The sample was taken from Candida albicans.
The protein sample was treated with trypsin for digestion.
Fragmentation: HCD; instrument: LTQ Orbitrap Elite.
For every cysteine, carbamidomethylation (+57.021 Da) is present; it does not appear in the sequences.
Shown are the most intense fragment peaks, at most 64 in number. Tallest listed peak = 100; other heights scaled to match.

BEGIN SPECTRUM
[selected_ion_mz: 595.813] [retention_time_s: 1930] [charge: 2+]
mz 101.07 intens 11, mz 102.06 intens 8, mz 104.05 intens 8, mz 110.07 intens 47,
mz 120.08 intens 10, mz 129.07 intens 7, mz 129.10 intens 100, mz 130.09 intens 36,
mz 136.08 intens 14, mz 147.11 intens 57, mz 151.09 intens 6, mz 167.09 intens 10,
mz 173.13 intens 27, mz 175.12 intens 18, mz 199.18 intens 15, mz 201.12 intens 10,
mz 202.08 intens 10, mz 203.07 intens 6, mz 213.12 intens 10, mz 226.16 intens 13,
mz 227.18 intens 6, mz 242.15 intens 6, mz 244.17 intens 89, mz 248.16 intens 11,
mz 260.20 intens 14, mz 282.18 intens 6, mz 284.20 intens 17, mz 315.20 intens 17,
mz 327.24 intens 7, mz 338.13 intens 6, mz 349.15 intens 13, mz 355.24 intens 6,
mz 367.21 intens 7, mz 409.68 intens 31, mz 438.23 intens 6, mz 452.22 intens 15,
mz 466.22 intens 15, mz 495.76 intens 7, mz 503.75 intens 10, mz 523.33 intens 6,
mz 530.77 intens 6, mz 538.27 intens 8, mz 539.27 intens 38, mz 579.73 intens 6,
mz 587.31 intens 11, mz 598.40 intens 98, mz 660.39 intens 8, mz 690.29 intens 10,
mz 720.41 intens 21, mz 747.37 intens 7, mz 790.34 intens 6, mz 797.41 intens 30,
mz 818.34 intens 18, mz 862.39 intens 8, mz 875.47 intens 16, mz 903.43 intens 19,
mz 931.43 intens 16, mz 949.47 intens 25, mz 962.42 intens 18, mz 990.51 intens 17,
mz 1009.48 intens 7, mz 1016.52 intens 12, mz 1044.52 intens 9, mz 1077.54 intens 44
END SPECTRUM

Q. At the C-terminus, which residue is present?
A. Lysine [K].

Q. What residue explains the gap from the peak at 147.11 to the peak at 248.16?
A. The separation is 101.05, consistent with threonine (T) at residue mass 101.05.

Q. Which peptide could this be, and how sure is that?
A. LAHESIYETK
Match confidence: fairly high, 90%
Next best: n/a

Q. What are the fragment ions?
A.
imm E 102.06
imm H 110.07
y_1-H2O 129.10
y_1-NH3 130.09
imm Y 136.08
y_1 147.11
y_2 248.16
y_8 2+ 503.75
b_5 538.27
y_9 2+ 539.27
parent-NH3 2+ 587.31
a_9 1016.52
b_9 1044.52
y_9 1077.54